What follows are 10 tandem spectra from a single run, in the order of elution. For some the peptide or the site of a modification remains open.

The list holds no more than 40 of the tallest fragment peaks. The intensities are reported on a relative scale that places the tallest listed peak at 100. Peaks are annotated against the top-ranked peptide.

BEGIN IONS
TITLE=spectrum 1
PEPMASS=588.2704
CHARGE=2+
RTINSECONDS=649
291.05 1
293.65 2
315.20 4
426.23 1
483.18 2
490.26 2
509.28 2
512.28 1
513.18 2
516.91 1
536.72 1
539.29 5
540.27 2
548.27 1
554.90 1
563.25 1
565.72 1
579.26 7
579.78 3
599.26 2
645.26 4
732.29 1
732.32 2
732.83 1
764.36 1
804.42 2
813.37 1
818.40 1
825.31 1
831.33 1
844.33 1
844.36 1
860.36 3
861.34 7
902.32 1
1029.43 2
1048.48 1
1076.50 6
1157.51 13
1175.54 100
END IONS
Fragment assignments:
prec: 1175.54
b7: 861.34
prec-H2O++: 579.26
prec-H3PO4++: 539.29
b5: 645.26
y3: 315.20
b9: 1029.43
y8: 804.42
b6: 732.29
y4-H2O: 426.23
ID: KY[+79.9663]SSVSEPAK
P(correct): 98%
PTMs: phosphorylation on Y2; Precursor error: -0.7 ppm; Measured neutral mass: 1174.526 Da

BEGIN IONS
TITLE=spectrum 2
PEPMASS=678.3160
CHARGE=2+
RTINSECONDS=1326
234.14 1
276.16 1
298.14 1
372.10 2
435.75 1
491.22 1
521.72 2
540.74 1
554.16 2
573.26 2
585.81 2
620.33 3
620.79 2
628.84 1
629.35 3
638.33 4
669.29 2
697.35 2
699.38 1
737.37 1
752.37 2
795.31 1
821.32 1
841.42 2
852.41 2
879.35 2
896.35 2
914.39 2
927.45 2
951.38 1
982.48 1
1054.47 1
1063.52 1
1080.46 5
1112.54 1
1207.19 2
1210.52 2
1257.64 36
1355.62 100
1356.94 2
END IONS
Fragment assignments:
prec: 1355.62
b9: 1080.46
b4: 554.16
y10++: 620.79
b7: 896.35
b9++: 540.74
b9-H3PO4: 982.48
b6: 795.31
y2: 276.16
ID: DRDS[+79.9663]QITAIEK
P(correct): 90%
PTMs: phosphorylation on S4; Precursor error: +3.3 ppm; Measured neutral mass: 1354.617 Da

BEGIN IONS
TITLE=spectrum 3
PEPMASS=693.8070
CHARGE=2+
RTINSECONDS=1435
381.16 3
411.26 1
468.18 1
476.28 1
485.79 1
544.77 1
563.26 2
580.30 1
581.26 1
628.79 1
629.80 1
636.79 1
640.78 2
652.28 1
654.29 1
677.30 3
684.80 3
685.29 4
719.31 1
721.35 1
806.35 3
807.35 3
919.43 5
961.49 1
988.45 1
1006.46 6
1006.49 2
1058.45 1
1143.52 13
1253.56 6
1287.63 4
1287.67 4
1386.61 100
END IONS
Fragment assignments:
prec: 1386.61
y9: 1143.52
y10-H2O: 1253.56
y8: 1006.46
y7: 919.43
prec-NH3++: 685.29
y6 isotope: 807.35
y6: 806.35
b3: 381.16
prec-H2O++: 684.80
b5-H2O: 563.26
y5: 719.31
b4: 468.18
b5: 581.26
y8-H2O: 988.45
y4: 476.28
ID: DQHSISY[+79.9663]TLSR
P(correct): 99%
PTMs: phosphorylation on Y7; Precursor error: +1.3 ppm; Measured neutral mass: 1385.599 Da

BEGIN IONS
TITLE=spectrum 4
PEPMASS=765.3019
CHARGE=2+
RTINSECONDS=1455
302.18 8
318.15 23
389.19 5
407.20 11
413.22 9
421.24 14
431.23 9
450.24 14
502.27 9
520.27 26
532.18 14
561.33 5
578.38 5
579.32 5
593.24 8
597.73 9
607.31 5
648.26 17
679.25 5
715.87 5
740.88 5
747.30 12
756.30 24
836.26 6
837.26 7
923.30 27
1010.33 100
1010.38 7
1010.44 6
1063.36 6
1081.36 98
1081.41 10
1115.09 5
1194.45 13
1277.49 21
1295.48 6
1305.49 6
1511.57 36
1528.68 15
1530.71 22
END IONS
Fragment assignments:
y7: 1010.33
y8: 1081.36
y6: 923.30
b5: 520.27
prec-H2O++: 756.30
b3-H2O: 318.15
y10-H2O: 1277.49
y10++: 648.26
y8-H2O++: 532.18
y9: 1194.45
y9++: 597.73
b4-H2O: 431.23
b5-H2O: 502.27
y4: 593.24
y5: 836.26
y10: 1295.48
y8-H2O: 1063.36
b6: 607.31
a6: 579.32
ID: FSTIASSY[+79.9663]EEC[+57.0215]R
P(correct): 99%
PTMs: phosphorylation on Y8 and carbamidomethylation on C11; Precursor error: -0.8 ppm; Measured neutral mass: 1528.589 Da

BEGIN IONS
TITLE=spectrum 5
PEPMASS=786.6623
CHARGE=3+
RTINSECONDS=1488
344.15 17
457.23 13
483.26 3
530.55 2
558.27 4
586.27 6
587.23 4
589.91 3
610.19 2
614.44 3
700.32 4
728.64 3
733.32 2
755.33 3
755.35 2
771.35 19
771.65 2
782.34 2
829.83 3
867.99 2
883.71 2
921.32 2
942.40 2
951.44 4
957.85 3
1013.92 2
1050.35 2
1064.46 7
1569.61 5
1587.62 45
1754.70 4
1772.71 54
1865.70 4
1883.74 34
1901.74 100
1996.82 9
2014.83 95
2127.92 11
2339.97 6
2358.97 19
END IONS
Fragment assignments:
y16: 1901.74
y17: 2014.83
y15: 1772.71
y13: 1587.62
y16-H2O: 1883.74
b7: 771.35
b3: 344.15
b4: 457.23
y18: 2127.92
y17-H2O: 1996.82
y18++: 1064.46
b5: 586.27
y13-H2O: 1569.61
a5: 558.27
y15-H2O: 1754.70
b6: 700.32
b9-H2O: 951.44
y14++: 829.83
y7: 921.32
ID: DDIIENAPTTHTEEY[+79.9663]SGEEK
P(correct): 90%
PTMs: phosphorylation on Y15; Precursor error: +2.8 ppm; Measured neutral mass: 2356.965 Da

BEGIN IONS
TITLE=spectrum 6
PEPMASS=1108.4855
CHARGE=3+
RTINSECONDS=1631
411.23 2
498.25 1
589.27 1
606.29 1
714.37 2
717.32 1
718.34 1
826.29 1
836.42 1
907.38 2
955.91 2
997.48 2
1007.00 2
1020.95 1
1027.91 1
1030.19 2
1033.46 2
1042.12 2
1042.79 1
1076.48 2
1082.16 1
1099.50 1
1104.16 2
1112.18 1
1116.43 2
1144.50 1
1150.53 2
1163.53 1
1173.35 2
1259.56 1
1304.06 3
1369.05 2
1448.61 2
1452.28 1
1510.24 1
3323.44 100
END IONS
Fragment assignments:
prec: 3323.44
y26++: 1304.06
b4-H2O: 411.23
y18++: 955.91
b12: 1259.56
b6: 717.32
b5: 589.27
ID: SIVEC[+57.0215]QPDASATPGVGTADS[+79.9663]PAAPTDSRDDQK
P(correct): 30%
Competing matches: SIVEC[+57.0215]QPDASATPGVGTADSPAAPTDS[+79.9663]RDDQK (20%); SIVEC[+57.0215]QPDASATPGVGTADSPAAPT[+79.9663]DSRDDQK (5%); anything else (45%)
Measured neutral mass: 3322.435 Da

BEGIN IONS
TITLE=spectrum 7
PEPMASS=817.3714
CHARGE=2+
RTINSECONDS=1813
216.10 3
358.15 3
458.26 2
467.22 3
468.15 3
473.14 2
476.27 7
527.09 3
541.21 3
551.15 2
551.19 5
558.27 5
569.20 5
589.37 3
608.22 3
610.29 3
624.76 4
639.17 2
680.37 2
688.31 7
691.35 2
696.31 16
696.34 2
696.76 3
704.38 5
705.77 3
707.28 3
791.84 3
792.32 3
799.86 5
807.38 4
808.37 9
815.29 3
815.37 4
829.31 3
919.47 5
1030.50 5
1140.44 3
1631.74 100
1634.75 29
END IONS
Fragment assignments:
y11++: 696.31
prec-H2O++: 808.37
y4: 476.27
y6: 704.38
b4-H2O: 569.20
y8: 919.47
y9-NH3: 1030.50
b6: 829.31
b9-H2O: 1140.44
y4-H2O: 458.26
int. TY[+79.9663]Q: 473.14
ID: ELTY[+79.9663]QNTDLSEIK
P(correct): 90%
PTMs: phosphorylation on Y4; Precursor error: -0.1 ppm; Measured neutral mass: 1632.728 Da

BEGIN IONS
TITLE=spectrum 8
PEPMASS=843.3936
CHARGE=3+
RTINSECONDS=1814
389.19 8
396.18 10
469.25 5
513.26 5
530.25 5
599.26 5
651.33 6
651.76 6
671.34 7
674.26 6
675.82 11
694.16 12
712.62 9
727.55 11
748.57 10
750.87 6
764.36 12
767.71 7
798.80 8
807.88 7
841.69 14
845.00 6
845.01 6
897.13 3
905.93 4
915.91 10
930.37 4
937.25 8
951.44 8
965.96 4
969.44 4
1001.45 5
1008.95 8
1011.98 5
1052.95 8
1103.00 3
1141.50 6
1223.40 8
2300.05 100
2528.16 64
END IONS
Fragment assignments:
y21: 2300.05
prec: 2528.16
y13++: 764.36
y16++: 915.91
y18++: 1008.95
y14++: 807.88
y21-H2O++: 1141.50
b6: 599.26
b10: 1001.45
ID: VEPADSVESSPPSITHS[+79.9663]PQNELK
P(correct): 75%
Competing matches: VEPADSVESSPPSIT[+79.9663]HSPQNELK (5%); VEPADSVESSPPS[+79.9663]ITHSPQNELK (5%)
Measured neutral mass: 2527.159 Da

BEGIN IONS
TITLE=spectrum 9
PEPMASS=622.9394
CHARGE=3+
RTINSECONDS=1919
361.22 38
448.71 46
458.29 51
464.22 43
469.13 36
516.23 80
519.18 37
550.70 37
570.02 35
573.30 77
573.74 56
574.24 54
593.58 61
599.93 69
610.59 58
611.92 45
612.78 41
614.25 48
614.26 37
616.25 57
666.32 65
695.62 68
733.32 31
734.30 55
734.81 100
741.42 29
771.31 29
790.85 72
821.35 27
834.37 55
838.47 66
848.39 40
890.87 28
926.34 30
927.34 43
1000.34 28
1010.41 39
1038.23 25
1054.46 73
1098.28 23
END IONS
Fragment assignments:
y8: 1054.46
y12++: 790.85
b12-NH3++: 666.32
y11++: 734.30
y13++: 834.37
y10++: 612.78
y3: 519.18
y4-H2O: 614.26
y5: 733.32
ID: AQSIY[+79.9663]GIPHSTLEY[+79.9663]K
P(correct): 99%
PTMs: phosphorylation on Y5 and phosphorylation on Y14; Precursor error: -2.0 ppm; Measured neutral mass: 1865.796 Da

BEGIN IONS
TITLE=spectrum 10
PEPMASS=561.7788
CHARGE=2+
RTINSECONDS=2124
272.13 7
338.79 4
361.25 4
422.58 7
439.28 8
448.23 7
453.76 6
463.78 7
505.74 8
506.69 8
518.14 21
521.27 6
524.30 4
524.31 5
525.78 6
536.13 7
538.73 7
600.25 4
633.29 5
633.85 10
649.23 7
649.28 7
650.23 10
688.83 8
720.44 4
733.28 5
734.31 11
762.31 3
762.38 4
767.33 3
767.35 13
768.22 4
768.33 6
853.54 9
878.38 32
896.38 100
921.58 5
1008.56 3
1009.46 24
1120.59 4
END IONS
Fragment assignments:
y6: 896.38
y6-H2O: 878.38
y7: 1009.46
int. IEY[+79.9663]Y: 649.23
y4: 524.31
y3: 361.25
b5: 762.31
y5: 767.33
ID: LIEY[+79.9663]YLTK
P(correct): 80%
Competing matches: LIEYY[+79.9663]LTK (15%)
Measured neutral mass: 1121.543 Da

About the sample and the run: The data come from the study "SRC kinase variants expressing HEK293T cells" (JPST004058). The sample under study is from Homo sapiens. HEK293T cells expressing GFP-fused SRC kinase domain variants were compared with GFP-only control cells. Phosphopeptides were enriched and analysed by phosphoproteomics to study the effects of the variants. Recorded for this sample: strain: HEK293T; material: cell lysate; extract: TiO2 phosphopeptide enrichment. Enzymatic digestion was performed using trypsin.